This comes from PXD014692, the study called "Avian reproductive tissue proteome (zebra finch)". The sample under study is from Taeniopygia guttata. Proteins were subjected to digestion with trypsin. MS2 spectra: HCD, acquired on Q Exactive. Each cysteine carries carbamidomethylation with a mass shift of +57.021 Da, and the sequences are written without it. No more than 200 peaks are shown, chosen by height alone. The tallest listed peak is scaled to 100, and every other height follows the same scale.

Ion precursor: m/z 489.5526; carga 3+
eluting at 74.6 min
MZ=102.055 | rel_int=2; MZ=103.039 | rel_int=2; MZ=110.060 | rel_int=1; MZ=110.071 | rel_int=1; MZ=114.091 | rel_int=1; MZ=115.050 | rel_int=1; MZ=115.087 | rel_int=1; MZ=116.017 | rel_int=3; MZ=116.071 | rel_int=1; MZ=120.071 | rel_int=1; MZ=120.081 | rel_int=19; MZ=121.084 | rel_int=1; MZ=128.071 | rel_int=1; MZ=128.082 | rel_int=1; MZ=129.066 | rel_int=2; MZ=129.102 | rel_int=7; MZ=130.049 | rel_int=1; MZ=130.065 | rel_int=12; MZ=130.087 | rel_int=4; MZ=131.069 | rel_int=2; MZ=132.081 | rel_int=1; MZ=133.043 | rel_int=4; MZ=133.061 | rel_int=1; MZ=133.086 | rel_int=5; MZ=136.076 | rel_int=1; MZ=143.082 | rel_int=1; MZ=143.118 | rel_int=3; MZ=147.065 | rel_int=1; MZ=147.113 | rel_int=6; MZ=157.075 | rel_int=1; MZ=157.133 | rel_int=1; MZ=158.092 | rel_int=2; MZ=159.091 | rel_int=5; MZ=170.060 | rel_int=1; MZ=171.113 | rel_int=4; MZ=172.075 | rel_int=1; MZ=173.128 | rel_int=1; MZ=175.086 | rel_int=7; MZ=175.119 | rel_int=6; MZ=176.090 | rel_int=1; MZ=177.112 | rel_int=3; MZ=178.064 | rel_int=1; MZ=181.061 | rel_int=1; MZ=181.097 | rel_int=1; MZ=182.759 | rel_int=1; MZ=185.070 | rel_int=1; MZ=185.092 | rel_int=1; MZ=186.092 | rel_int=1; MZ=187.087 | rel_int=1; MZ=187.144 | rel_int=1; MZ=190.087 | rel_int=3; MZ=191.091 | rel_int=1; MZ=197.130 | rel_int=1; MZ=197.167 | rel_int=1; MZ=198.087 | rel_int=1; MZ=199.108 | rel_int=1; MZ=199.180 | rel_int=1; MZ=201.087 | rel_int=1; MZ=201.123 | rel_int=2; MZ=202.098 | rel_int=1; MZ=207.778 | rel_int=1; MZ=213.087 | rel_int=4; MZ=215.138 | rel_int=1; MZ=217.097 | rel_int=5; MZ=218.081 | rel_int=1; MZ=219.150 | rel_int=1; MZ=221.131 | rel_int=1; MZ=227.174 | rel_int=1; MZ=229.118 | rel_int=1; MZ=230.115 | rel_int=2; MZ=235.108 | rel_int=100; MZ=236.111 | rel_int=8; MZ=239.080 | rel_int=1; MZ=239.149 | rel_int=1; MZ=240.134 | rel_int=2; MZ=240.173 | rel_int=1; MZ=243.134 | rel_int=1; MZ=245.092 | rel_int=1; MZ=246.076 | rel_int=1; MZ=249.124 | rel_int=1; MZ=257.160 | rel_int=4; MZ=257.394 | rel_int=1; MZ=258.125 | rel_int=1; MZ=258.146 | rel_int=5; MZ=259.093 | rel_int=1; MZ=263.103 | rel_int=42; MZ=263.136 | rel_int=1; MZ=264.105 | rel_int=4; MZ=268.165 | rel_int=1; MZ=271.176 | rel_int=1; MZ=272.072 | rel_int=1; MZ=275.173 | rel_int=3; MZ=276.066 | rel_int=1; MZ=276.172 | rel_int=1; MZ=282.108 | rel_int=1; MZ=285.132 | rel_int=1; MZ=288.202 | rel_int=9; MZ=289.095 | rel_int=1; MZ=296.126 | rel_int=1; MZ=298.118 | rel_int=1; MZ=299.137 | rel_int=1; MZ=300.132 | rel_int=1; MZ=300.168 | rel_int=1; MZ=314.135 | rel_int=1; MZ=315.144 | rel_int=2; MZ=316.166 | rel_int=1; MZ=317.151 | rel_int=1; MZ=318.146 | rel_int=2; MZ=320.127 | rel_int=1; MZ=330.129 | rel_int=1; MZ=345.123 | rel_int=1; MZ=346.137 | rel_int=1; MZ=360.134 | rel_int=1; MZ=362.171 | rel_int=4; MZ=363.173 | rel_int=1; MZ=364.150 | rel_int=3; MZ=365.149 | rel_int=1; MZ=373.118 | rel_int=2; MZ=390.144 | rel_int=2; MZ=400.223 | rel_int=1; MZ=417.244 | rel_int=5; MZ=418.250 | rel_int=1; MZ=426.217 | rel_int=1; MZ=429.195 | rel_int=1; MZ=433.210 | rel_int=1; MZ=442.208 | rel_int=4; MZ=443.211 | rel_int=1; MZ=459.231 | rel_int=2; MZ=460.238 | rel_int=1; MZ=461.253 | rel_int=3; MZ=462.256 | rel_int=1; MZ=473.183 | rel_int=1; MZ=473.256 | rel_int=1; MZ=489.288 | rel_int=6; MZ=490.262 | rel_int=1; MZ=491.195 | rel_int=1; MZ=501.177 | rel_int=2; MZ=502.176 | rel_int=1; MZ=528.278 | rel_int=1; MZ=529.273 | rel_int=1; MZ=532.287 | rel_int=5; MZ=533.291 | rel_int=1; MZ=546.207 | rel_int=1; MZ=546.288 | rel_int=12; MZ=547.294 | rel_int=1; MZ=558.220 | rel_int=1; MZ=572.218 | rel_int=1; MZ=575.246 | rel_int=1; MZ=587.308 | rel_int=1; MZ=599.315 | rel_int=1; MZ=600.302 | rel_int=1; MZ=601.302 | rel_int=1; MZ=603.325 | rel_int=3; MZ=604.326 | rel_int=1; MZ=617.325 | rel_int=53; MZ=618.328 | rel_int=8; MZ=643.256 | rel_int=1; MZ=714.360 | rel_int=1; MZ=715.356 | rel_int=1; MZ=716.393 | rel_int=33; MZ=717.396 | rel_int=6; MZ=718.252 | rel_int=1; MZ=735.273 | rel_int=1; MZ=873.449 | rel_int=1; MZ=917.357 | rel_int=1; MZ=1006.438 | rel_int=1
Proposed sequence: DFTPDCQAAWQK (confidence 0.99)
Mods: only the fixed ones
Monoisotopic mass: 1465.6296 Da
Error: +4.3 ppm
Intensity explained: 50%
Bonds covered: 8 of 11
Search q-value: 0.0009
Observed mass: 1465.636 Da
Stretches of unproven order: D1-F2, D5-Q7
Peak annotations:
ion	m/z
a2	235.108
b2	263.103
imm. F	120.081
a2 isotope	236.111
y1-H2O	129.102
y1	147.113
y2-NH3	258.146
imm. W	159.091
y4	532.287
y1-NH3	130.087
imm. C(cam)	133.043
int TP-CO	171.113
int PD	213.087
b2 isotope	264.105
y2-H2O	257.160
y5	603.325
y2	275.173
y3	461.253
b3	364.150
int WQ	315.144
int PDCQ	501.177
int PDC	373.118
y6-NH3	714.360
int TPD-H2O	296.126
b2-H2O	245.092
imm. F isotope	121.084
b5-H2O	558.220
y5 isotope	604.326
y4 isotope	533.291
int TPD	314.135
int CQ	289.095
int PD-CO	185.092
y8	1006.438
int TP	199.108
int AA-CO	115.087
int AW	258.125
y3 isotope	462.256
b6-H2O	718.252
int TP-H2O	181.097
int CQA	360.134
b3-H2O	346.137
int AA	143.082
int DC	276.066
int FT	249.124
int PDCQ isotope	502.176
Likely interfering peptide: DFVAEELR, charge 2, m/z 489.75; its peaks: y1 175.119, y2 288.202, b3 362.171, y3 417.244, b4 433.210, y4 546.288, y5 617.325, y6 716.393